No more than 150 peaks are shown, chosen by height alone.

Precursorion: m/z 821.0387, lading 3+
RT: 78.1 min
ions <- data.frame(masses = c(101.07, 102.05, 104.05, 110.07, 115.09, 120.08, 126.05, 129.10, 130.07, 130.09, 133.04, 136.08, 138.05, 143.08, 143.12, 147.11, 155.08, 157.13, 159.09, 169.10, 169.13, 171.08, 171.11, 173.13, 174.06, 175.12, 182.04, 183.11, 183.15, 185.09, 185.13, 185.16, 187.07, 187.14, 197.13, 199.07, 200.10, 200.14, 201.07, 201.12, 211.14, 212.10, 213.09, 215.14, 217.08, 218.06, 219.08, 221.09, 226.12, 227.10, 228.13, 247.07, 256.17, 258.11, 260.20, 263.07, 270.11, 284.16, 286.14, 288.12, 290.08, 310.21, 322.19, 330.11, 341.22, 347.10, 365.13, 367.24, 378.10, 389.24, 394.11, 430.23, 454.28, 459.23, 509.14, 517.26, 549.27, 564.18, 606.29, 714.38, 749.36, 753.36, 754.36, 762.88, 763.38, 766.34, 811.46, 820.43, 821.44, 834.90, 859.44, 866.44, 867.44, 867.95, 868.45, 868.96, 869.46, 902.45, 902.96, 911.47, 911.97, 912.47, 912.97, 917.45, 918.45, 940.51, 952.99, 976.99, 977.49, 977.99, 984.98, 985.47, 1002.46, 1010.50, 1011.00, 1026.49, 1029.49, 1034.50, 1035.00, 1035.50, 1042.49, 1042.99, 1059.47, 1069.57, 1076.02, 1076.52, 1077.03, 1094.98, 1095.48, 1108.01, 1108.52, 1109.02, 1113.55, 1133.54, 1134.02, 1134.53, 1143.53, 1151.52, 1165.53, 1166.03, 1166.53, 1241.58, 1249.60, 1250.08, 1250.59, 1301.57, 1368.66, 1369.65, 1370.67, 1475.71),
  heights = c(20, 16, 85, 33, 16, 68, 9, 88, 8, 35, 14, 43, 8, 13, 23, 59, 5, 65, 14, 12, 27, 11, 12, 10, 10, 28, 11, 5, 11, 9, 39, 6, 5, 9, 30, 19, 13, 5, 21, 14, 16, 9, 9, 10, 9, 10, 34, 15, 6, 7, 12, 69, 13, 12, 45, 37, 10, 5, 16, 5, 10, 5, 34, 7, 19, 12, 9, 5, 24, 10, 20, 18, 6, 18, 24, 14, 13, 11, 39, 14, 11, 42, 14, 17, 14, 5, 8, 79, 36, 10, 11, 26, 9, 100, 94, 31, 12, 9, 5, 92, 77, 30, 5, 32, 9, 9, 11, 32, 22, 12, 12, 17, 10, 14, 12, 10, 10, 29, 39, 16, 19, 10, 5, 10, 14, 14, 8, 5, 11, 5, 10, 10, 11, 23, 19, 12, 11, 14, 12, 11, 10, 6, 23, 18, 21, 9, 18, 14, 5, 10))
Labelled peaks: 147.11 y1; 260.20 y2; 389.24 y3; 549.27 y4; 606.29 y5; 753.36 y6; 866.44 y7; 1368.66 y11; 762.88 y12²⁺; 867.95 y14²⁺; 911.47 y15²⁺; 976.99 y16²⁺; 1034.50 y17²⁺; 1165.53 y19²⁺; 247.07 b2; 394.11 b3; 509.14 b4; 129.10 y1-H2O; 130.09 y1-NH3; 859.44 y14-NH3²⁺; 1133.54 y19-CH4SO²⁺; 330.11 b3-CH4SO; 219.08 a2; 183.15 int(PL-CO); 185.09 int(SP); 211.14 int(PL); 218.06 int(GC[+57.0215]); 226.12 int(PQ); 263.07 int(DM[+15.9949]); 290.08 int(C[+57.0215]E); 347.10 int(GC[+57.0215]E); 365.13 int(FGC[+57.0215]); 378.10 int(DM[+15.9949]D); 101.07 imm(Q); 102.05 imm(E); 104.05 imm(M); 120.08 imm(F); 133.04 imm(C(cam)); 136.08 imm(Y); 754.36 y6 isotope; 763.38 y12²⁺ isotope; 867.44 y7 isotope; 868.45 y14²⁺ isotope; 868.96 y14²⁺ 2nd isotope; 869.46 y14²⁺ 3rd isotope; 911.97 y15²⁺ isotope; 912.47 y15²⁺ 2nd isotope; 912.97 y15²⁺ 3rd isotope; 977.49 y16²⁺ isotope; 977.99 y16²⁺ 2nd isotope; 1035.00 y17²⁺ isotope; 1035.50 y17²⁺ 2nd isotope; 1166.03 y19²⁺ isotope; 1166.53 y19²⁺ 2nd isotope; 1369.65 y11 isotope
Putative peptide: MDM[+15.9949]DMSPLRPQNYLFGC[+57.0215]ELK
Conf.: 80%
Close rivals: M[+15.9949]DMDMSPLRPQNYLFGC[+57.0215]ELK (prob. 20%)
Precursor neutral mass: 2460.094 Da

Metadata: Organism: Homo sapiens. Sample details: material: liver tissue; method: LC-MS/MS, Q Exactive HF. Fragmented by HCD.